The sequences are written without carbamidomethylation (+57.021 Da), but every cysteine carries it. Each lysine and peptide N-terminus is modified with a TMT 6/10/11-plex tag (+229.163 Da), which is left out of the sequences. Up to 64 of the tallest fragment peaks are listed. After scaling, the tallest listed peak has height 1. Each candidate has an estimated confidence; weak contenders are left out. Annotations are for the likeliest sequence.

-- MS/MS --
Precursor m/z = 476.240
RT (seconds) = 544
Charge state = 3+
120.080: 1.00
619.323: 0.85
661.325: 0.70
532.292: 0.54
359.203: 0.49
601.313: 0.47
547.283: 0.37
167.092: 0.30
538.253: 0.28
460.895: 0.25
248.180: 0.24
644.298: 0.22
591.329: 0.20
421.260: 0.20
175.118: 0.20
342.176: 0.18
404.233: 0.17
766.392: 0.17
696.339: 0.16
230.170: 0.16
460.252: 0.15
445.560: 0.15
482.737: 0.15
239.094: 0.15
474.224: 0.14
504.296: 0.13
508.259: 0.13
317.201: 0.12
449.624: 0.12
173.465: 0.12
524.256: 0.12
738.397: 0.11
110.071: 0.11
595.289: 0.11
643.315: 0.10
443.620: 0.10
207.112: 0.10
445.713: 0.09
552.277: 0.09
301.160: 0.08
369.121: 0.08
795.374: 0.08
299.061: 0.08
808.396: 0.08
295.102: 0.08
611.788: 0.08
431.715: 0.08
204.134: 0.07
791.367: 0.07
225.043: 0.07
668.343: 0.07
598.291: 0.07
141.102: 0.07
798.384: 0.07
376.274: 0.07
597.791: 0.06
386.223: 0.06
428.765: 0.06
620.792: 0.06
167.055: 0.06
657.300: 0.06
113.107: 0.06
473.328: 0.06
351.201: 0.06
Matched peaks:
175.118: y1 +R
359.203: y3 +PS
460.252: y4 +T
547.283: y5 +S
661.325: y6 +N
808.396: y7 +F
317.201: b1 +S
404.233: b2 +S
532.292: b3 +Q
619.323: b4 +S
766.392: b5 +F
342.176: y3-NH3
643.315: y6-H2O
644.298: y6-NH3
791.367: y7-NH3
386.223: b2-H2O
601.313: b4-H2O
504.296: a3
591.329: a4
738.397: a5
120.080: F immonium
230.170: tag ion
Potential peptides:
1. SSQSFNSTPSR - 0.99
Modifications: only the fixed ones; Molecular formula: C56[13C]4H96N17[15N]O22; Cleavages seen: 9 of 10; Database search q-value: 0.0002; Taxon: Chaetomium thermophilum; Measured neutral mass: 1425.698 Da; Residues the ladder does not order: P9-S10

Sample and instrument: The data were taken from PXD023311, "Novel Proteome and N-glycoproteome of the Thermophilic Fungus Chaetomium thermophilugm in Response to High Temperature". Sample from Thermochaetoides thermophila. Experimental condition: strain: CGMCC 3.17990; material: mycelium; medium: CCM medium; time: 3 days growth; temperature: 30, 50 and 55 °C mixed in one TMT set; fraction: 9. Protease: trypsin. Acquired on Q Exactive Plus with HCD.